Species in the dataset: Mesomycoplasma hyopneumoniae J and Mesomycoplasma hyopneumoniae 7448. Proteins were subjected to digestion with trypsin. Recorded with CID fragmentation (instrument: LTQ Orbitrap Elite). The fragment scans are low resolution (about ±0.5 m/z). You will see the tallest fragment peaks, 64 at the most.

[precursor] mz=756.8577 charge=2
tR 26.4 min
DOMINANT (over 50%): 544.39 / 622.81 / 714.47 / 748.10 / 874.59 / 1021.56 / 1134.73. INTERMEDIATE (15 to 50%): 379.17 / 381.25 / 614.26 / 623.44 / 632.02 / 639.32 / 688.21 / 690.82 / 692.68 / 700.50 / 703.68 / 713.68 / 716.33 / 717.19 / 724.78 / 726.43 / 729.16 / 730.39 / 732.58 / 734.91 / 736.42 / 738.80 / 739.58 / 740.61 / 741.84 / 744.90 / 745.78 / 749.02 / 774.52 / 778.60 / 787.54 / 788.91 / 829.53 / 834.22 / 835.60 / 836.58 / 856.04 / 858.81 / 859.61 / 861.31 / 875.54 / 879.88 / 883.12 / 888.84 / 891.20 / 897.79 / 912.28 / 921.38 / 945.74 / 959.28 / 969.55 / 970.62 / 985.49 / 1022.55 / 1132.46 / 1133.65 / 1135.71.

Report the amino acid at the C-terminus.
Residue: lysine (K).

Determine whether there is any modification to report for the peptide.
Yes, it carries oxidation on M5.

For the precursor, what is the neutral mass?
The calculation (m/z − 1.00728) × 2 returns 1511.701 Da.

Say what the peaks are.
381.25 -> y3 +SFK | 544.39 -> y4 +Y | 700.50 -> y6 +GV | 787.54 -> y7 +S | 874.59 -> y8 +S | 1021.56 -> y9 +M[Oxidation] | 1134.73 -> y10 +L | 632.02 -> y11^2 +Q | 713.68 -> y12^2 +Y | 379.17 -> b3 +SYQ | 639.32 -> b5 +LM[Oxidation] | 726.43 -> b6 +S | 969.55 -> b9 +SGV | 1132.46 -> b10 +Y | 748.10 -> precursor-H2O^2 | 875.54 -> y8 13C | 970.62 -> b9 13C | 1022.55 -> y9 13C | 1135.71 -> y10 13C

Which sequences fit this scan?
SYQLM[Oxidation]SSGVYSFK
Estimated probability: 99%

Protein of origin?
Large ribosomal subunit protein uL23 (rplW, Q4AAE2, Mesomycoplasma hyopneumoniae), residues 16 to 28.

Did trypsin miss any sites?
No missed cleavages.

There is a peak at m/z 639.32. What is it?
The annotation at m/z 639.32 is b5, which stands for the first 5 residues (SYQLM), charge 1+.

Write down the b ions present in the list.
b3, b5, b6, b9 and b10.